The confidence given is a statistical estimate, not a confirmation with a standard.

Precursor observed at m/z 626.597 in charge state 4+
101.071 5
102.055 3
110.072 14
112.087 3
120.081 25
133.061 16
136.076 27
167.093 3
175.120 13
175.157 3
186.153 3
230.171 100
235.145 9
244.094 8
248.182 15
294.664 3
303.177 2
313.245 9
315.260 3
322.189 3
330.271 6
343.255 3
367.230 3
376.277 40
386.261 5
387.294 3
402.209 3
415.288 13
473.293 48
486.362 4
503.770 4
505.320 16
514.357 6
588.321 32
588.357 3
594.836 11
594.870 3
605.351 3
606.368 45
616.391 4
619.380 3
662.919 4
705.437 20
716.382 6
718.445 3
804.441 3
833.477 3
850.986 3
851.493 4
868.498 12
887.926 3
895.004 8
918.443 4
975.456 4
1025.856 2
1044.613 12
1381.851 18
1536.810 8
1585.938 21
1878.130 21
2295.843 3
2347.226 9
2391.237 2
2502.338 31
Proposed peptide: DK(tmt)DQSDGFGK(tmt)VYVTEK(tmt) (prob. 0.99)
Modified residues: a TMT 6/10/11-plex tag on K2, a TMT 6/10/11-plex tag on K10 and a TMT 6/10/11-plex tag on K16 | Protein match: Scinderin (SCIN, Q9Y6U3) | Position in protein: 349-364 | Measured neutral mass: 2502.359 Da | Order taken from the database: D1-K2
Annotated peaks: 101.071: Q immonium | 102.055: E immonium | 120.081: F immonium | 136.076: Y immonium | 230.171: cleaved tag | 244.094: int(DQ) | 294.664: b3++ | 376.277: y1 | 387.294: int(GK(tmt)-CO) | 402.209: b5++ | 415.288: int(GK(tmt)) | 473.293: b2 | 505.320: y2 | 514.357: int(GK(tmt)V) | 588.321: b3 | 588.357: y3-H2O | 606.368: y3 | 619.380: int(GFGK(tmt)) | 662.919: y7++ | 705.437: y4 | 716.382: b4 | 850.986: y11++ | 851.493: y11++ isotope | 868.498: y5 | 918.443: b6 | 975.456: b7 | 1381.851: y8 | 1536.810: b10 | 1585.938: y10

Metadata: Organism: Homo sapiens. Recorded for this sample: strain: iPSC line with NKX2-1 GFP and SFTPC tdTomato reporters; material: iPSC-derived alveolar epithelial type 2 cells; genotype: doxycycline-inducible KRAS G12D in AAVS1; extract: whole proteome; tmt mix: doxycycline vs vehicle. Digested with trypsin. The mass spectrometer was Q Exactive HF-X. Multiply charged fragments may be listed at their singly charged m/z, since the data were charge-deconvoluted.